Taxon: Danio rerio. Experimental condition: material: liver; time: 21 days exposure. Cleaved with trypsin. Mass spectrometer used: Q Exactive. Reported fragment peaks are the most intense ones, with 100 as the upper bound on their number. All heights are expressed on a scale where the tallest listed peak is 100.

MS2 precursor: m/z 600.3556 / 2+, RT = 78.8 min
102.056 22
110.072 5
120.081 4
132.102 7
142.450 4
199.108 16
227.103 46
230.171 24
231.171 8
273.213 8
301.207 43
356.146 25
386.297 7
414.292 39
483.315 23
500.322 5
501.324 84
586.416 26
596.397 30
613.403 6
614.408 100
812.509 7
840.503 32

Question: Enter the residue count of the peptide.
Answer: Residue count: 9.

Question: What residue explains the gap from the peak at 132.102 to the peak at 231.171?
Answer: The residue mass of valine (V) is 99.068, which matches the gap of 99.069.

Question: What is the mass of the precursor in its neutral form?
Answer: The m/z less the proton mass (1.00728), all multiplied by 2, is 1198.697 Da.

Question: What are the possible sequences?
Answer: [TMT6plex]-AISLPEEVI, probability 99%

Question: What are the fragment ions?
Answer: 132.102 = y1 | 231.171 = y2 | 301.207 = b1 | 414.292 = b2 | 501.324 = b3 | 614.408 = b4 | 840.503 = b6 | 483.315 = b3-18 | 596.397 = b4-18 | 273.213 = a1 | 386.297 = a2 | 586.416 = a4 | 812.509 = a6 | 199.108 = internal PE-28 | 227.103 = internal PE | 356.146 = internal PEE | 102.056 = Imm-E | 230.171 = whole tag

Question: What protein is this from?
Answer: Fatty acid-binding protein 10-A, liver basic (fabp10a, Q9I8L5), residues 21 to 29.

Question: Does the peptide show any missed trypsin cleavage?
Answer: The peptide contains none.